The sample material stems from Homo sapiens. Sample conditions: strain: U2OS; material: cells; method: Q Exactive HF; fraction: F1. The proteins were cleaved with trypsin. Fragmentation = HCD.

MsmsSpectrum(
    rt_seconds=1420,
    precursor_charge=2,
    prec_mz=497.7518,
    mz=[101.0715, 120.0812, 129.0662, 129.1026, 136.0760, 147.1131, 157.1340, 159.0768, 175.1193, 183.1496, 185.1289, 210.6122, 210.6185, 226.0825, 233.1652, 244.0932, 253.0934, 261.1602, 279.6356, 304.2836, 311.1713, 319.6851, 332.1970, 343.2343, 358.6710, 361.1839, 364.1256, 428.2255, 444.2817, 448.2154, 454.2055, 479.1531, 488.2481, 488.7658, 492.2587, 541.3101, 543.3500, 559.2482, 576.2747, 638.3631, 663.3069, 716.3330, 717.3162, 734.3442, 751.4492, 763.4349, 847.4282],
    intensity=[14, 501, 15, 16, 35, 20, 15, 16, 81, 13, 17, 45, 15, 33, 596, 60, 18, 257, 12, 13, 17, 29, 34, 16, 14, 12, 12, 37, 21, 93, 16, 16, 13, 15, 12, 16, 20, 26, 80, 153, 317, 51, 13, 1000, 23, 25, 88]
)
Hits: {"FLASQSADR": "99%"}
Modifications: none
Formula: C42H67N13O15
Monoisotopic mass: 993.4880 Da
Share of listed intensity explained: 82%
Source protein: Autism susceptibility gene 2 protein (AUTS2, Q8WXX7)
Species: Homo sapiens
Neutral mass: 993.489 Da
Residues the ladder does not order: A7-D8
Fragment annotation: 101.0715 Imm-Q; 120.0812 Imm-F; 157.1340 internal-LA-CO; 159.0768 internal-AS; 175.1193 y1; 185.1289 internal-LA; 233.1652 a2; 261.1602 b2; 279.6356 y5-H2O++; 332.1970 b3; 358.6710 y7-H2O++; 361.1839 y3; 448.2154 y4; 559.2482 y5-NH3; 576.2747 y5; 663.3069 y6; 716.3330 y7-H2O; 717.3162 y7-NH3; 734.3442 y7; 847.4282 y8